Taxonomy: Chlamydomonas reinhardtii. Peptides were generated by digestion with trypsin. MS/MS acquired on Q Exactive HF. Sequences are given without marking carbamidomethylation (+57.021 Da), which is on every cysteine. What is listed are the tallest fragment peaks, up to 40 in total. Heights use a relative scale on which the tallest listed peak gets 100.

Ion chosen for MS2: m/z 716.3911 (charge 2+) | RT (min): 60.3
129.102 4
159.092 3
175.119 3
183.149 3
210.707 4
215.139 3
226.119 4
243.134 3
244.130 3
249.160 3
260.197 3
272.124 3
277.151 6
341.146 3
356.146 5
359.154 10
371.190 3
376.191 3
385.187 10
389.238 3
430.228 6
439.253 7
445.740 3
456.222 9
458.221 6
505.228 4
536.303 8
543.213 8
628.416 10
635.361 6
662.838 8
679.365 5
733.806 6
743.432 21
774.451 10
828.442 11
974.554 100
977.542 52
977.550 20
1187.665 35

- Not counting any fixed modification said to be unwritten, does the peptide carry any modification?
  No, none.

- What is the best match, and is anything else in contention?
  DKDVPLEVFELK
How sure: 99%
Other possibilities: none found

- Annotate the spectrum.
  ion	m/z
y1-H2O	129.102
b2-H2O	226.119
b2	244.130
y2	260.197
b3-H2O	341.146
b3	359.154
y3	389.238
a4	430.228
y7^2	439.253
b4	458.221
internal EVFE	505.228
y4	536.303
y8	974.554